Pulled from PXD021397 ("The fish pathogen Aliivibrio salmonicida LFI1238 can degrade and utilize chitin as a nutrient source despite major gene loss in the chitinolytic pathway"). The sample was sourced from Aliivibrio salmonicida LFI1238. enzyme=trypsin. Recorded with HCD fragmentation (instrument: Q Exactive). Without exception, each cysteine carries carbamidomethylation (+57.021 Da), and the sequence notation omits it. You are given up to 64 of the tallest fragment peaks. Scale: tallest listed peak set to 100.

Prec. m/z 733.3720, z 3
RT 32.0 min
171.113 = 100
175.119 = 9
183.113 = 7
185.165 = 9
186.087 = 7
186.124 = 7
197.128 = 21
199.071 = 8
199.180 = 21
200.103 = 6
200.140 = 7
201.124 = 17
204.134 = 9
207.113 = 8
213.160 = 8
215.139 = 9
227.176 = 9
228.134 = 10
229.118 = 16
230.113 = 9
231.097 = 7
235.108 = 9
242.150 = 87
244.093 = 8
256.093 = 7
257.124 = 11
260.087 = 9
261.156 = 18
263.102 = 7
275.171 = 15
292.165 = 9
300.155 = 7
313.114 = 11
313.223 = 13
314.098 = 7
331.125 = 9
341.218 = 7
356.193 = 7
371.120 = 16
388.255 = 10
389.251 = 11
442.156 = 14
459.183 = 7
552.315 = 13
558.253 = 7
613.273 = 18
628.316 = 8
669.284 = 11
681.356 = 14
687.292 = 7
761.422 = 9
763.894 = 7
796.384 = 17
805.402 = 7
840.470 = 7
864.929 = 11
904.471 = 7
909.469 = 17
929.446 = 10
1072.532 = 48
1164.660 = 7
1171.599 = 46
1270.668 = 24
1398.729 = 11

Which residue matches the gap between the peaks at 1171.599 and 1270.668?
The gap amounts to 99.069; the matching residue is valine (V) at residue mass 99.068.

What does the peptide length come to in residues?
Peptide length = 20 residues.

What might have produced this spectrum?
GLAVESDGAQVVYLDEYKNK
Assignment confidence: 0.99
Competing matches: -

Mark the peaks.
b2: 171.11
internal AQ: 200.10
internal QV-CO: 200.14
internal VE-CO: 201.12
internal QV: 228.13
internal VE: 229.12
b3: 242.15
internal DGA: 244.09
internal GAQ: 257.12
internal SDG: 260.09
y2: 261.16
internal YK: 292.17
internal AVE: 300.16
a4: 313.22
internal SDGA: 331.13
b4: 341.22
internal GAQV: 356.19
y3: 389.25
y4: 552.32
y5: 681.36
y13²⁺: 763.89
y6: 796.38
y15²⁺: 864.93
y7: 909.47
y16²⁺: 929.45
y8: 1072.53
y9: 1171.60
y10: 1270.67
y11: 1398.73

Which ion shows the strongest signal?
The signal at m/z 171.113 is annotated b2: the first 2 residues (GL), charge 1+.

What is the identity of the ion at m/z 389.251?
m/z 389.251 is labelled y3, which refers to the last 3 residues (KNK), charge 1+.

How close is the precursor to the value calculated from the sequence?
The calculated value is m/z 733.3707, and the resulting error is +1.8 ppm.

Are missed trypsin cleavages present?
missed=1; after K18.